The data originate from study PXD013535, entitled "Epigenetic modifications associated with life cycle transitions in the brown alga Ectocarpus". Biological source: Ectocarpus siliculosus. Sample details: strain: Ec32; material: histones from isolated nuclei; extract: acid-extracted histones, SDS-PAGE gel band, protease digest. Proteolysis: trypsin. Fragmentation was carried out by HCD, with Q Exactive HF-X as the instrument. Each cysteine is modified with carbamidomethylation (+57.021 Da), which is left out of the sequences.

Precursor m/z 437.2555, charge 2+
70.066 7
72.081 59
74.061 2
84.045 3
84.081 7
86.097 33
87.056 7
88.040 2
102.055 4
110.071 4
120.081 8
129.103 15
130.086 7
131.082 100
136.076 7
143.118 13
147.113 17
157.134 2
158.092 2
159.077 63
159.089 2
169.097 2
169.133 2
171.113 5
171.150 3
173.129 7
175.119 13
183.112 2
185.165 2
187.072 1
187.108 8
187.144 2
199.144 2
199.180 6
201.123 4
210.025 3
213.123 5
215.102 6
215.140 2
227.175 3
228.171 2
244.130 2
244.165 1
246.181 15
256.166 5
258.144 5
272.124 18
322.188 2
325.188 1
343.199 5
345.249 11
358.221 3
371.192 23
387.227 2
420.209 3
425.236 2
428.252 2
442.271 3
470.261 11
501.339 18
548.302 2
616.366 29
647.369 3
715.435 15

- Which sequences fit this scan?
  1. SAVDGVVVK, 0.99

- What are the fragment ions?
  y1 +K at 147.113, y2 +V at 246.181, y3 +V at 345.249, y5 +GV at 501.339, y6 +D at 616.366, y7 +V at 715.435, y7++ at 358.221, b2 +SA at 159.077, b3 +V at 258.144, y1-H2O at 129.103, y1-NH3 at 130.086, y2-H2O at 228.171, a2 at 131.082, p-H2O++ at 428.252, int. AV-CO at 143.118, int. AV at 171.113, int. VV-CO at 171.150, int. VD-CO at 187.108, int. VV at 199.144, int. VD at 215.102, int. GVV at 256.166, int. VDG at 272.124, int. VDGV at 371.192, Imm-V at 72.081, Imm-K-NH3 at 84.081, Imm-D at 88.040